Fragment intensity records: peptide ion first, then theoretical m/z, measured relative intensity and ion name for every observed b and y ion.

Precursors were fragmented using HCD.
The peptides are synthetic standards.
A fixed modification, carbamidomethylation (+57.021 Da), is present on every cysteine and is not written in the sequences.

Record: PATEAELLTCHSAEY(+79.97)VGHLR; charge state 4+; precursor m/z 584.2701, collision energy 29
[
755.319; 100 [y12^2]
482.283; 65 [y4]
811.861; 65 [y13^2]
868.403; 65 [y14^2]
968.443; 59 [y16^2]
169.097; 57 [b2]
599.267; 38 [b6]
704.795; 36 [y11^2]
624.780; 29 [y10^2]
712.351; 28 [b7]
1111.493; 26 [y9]
722.661; 23 [y18^3]
932.924; 21 [y15^2]
1032.964; 19 [y17^2]
1024.461; 12 [y8]
288.203; 11 [y2]
399.187; 11 [b4]
541.576; 11 [y13^3]
579.271; 11 [y14^3]
824.381; 11 [y6]
175.119; 10 [y1]
270.145; 10 [b3]
503.882; 10 [y12^3]
213.135; 9 [y3^2]
241.645; 8 [y4^2]
416.856; 8 [y10^3]
470.225; 8 [b5]
581.352; 8 [y5]
645.964; 8 [y16^3]
953.424; 8 [y7]
291.180; 6 [y5^2]
]

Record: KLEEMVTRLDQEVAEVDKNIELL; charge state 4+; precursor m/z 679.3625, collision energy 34
[
132.102; 100 [y1]
736.874; 94 [b12^2]
245.186; 59 [y2]
786.409; 53 [b13^2]
886.448; 48 [b15^2]
821.927; 38 [b14^2]
993.496; 32 [b17^2]
672.353; 25 [b11^2]
743.379; 25 [b19^3]
608.324; 23 [b10^2]
935.983; 23 [b16^2]
781.074; 16 [b20^3]
824.088; 15 [b21^3]
242.186; 9 [b2]
844.477; 8 [y7]
371.229; 7 [b3]
500.271; 6 [b4]
730.380; 6 [b6]
825.088; 6 [y21^3]
1114.565; 6 [b19^2]
631.312; 5 [b5]
943.546; 5 [y8]
1057.544; 5 [b18^2]
494.268; 4 [b8^2]
550.810; 4 [b9^2]
862.783; 4 [y22^3]
1143.626; 4 [y10]
374.229; 3 [y3]
572.316; 3 [y10^2]
782.074; 3 [y20^3]
831.428; 3 [b7]
861.783; 3 [b22^3]
1072.589; 3 [y9]
1171.107; 3 [b20^2]
1215.640; 3 [b10]
1235.628; 3 [b21^2]
491.585; 2 [b12^3]
705.365; 2 [b18^3]
987.529; 2 [b8]
1100.613; 2 [b9]
]

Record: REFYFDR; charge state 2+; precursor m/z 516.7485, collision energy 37
[
175.119; 100 [y1]
858.378; 43 [b6]
876.389; 24 [y6]
747.346; 22 [y5]
596.283; 21 [b4]
743.351; 11 [b5]
433.219; 8 [b3]
600.278; 8 [y4]
286.151; 6 [b2]
374.177; 5 [y5^2]
290.146; 4 [y2]
437.214; 4 [y3]
]

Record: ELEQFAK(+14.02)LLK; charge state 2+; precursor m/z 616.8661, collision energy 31
[
990.598; 100 [y8]
243.134; 97 [b2]
495.803; 88 [y8^2]
147.113; 83 [y1]
733.497; 83 [y6]
861.556; 79 [y7]
973.535; 71 [b8]
586.429; 65 [y5]
372.177; 62 [b3]
1086.619; 56 [b9]
552.345; 40 [y9^2]
515.392; 34 [y4]
260.197; 32 [y2]
431.281; 23 [y7^2]
373.281; 15 [y3]
647.304; 8 [b5]
718.341; 8 [b6]
860.451; 8 [b7]
500.235; 6 [b4]
430.729; 5 [b7^2]
]

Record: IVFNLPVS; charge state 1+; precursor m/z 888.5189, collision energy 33
[
302.171; 100 [y3]
474.271; 91 [b4]
213.160; 83 [b2]
587.355; 53 [b5]
360.228; 38 [b3]
415.255; 16 [y4]
205.118; 8 [y2]
684.408; 3 [b6]
]